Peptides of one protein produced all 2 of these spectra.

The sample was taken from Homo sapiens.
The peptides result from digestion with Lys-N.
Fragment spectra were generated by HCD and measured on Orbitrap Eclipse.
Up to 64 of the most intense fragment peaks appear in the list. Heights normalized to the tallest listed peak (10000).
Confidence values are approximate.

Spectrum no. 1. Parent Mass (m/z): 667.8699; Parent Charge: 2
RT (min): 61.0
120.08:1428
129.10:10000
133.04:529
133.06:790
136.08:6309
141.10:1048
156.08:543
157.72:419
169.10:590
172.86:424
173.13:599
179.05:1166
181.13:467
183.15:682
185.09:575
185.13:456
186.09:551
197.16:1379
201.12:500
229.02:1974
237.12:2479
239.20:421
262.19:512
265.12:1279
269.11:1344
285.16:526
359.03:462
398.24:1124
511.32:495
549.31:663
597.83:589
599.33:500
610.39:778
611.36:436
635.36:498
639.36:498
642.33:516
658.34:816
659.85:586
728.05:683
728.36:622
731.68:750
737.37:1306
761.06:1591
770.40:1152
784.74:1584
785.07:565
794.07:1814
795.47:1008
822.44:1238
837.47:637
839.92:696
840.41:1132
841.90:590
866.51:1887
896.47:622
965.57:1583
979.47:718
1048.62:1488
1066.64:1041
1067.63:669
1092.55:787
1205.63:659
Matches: {"KTPALVNAAVTYS": "99%"}
Fragment assignments: 269.11 y2; 398.24 b4; 511.32 b5; 610.39 b6; 795.47 b8; 866.51 b9; 965.57 b10; 1066.64 b11; 1048.62 b11-H2O; 285.16 internal VNA; 136.08 Y immonium

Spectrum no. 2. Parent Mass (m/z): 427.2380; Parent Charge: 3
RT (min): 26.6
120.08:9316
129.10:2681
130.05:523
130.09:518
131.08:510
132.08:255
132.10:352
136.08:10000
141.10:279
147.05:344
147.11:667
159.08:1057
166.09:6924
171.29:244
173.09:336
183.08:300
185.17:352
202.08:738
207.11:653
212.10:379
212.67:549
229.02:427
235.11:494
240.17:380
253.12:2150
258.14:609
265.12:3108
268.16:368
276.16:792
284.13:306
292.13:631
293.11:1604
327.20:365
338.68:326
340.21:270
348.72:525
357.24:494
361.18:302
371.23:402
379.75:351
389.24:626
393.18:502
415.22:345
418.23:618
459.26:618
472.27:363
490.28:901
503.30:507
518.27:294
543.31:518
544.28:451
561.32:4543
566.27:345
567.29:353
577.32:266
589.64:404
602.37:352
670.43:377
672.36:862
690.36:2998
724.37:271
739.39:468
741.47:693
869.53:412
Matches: {"KKIVNSAQTGSF": "99%"}
Fragment assignments: 166.09 y1; 253.12 y2; 129.10 b2^2; 670.43 b6; 741.47 b7; 371.23 b7^2; 869.53 b8; 235.11 y2-H2O; 292.13 y3-H2O; 393.18 y4-H2O; 240.17 b2-NH3; 327.20 b6-NH3^2; 120.08 F immonium

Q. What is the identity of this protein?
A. ATP synthase F(0) complex subunit g, mitochondrial (ATP5MG, O75964).

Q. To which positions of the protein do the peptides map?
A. KTPALVNAAVTYS (11-23), KKIVNSAQTGSF (54-65).

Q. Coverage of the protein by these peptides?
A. Sequence coverage is 24% (25 of 103 residues).